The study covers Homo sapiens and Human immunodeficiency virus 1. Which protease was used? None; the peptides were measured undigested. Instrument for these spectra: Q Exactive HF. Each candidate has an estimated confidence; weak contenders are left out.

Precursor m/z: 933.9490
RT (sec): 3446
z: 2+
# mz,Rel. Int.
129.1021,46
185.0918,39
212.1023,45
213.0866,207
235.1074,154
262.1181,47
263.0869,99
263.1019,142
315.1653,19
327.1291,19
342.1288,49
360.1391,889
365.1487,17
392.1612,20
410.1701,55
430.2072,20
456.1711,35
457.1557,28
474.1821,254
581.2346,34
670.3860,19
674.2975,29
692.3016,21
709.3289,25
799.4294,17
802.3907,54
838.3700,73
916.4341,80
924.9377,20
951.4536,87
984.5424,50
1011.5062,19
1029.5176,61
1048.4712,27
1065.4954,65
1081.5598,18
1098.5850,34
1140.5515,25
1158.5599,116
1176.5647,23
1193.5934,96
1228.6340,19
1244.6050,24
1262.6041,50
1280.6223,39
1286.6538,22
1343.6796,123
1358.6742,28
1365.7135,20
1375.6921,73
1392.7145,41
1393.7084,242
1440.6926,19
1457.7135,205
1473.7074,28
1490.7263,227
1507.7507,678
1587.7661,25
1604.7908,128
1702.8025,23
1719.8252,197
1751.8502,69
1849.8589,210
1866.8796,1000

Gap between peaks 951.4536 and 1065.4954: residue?
The gap equals 114.0418 and corresponds to asparagine (N), which has a residue mass of 114.0429.

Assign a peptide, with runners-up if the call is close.
DFFNGKELNKSINPDE [0.99]

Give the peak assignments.
185.0918 → internal PD-CO
212.1023 → internal NP
213.0866 → internal PD
235.1074 → a2
262.1181 → internal FN
263.0869 → y2
263.1019 → b2
315.1653 → internal GKE
327.1291 → internal NPD
342.1288 → y3-H2O
360.1391 → y3
392.1612 → b3-H2O
410.1701 → b3
456.1711 → y4-H2O
457.1557 → y4-NH3
474.1821 → y4
581.2346 → b5
674.2975 → y6
692.3016 → b6-NH3
709.3289 → b6
802.3907 → y7
838.3700 → b7
916.4341 → y8
924.9377 → precursor-H2O^2
951.4536 → b8
1011.5062 → y9-H2O
1029.5176 → y9
1048.4712 → b9-NH3
1065.4954 → b9
1140.5515 → y10-H2O
1158.5599 → y10
1176.5647 → b10-NH3
1193.5934 → b10
1262.6041 → b11-H2O
1280.6223 → b11
1286.6538 → y11
1343.6796 → y12
1365.7135 → a12
1375.6921 → b12-H2O
1393.7084 → b12
1440.6926 → y13-NH3
1457.7135 → y13
1490.7263 → b13-NH3
1507.7507 → b13
1587.7661 → b14-NH3
1604.7908 → b14
1702.8025 → b15-NH3
1719.8252 → b15
1751.8502 → y15
1866.8796 → precursor